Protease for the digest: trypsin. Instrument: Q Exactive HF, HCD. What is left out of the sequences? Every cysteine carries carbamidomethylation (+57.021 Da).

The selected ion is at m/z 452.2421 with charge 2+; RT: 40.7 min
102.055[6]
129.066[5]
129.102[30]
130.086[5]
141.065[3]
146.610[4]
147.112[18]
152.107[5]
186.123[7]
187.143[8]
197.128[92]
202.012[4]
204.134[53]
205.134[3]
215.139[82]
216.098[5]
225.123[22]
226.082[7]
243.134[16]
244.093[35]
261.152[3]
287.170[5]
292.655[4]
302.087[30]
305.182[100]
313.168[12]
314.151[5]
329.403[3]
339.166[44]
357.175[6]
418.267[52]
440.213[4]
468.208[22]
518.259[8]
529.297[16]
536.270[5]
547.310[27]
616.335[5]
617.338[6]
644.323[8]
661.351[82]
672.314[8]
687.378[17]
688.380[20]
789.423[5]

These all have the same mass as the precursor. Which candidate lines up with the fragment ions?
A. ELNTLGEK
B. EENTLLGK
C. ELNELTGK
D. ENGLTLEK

C
Ion matches (b and y): 5 for A, 2 for B, 8 for C and 2 for D.

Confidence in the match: 0.99
Annotated peaks:
147.11	y1
204.13	y2
305.18	y3
418.27	y4
547.31	y5
661.35	y6
243.13	b2
357.18	b3
129.10	y1-H2O
130.09	y1-NH3
186.12	y2-H2O
287.17	y3-H2O
529.30	y5-H2O
644.32	y6-NH3
225.12	b2-H2O
339.17	b3-H2O
468.21	b4-H2O
102.06	a1
215.14	a2
216.10	int(NE-CO)
226.08	int(NE-H2O)
244.09	int(NE)
205.13	y2 M+1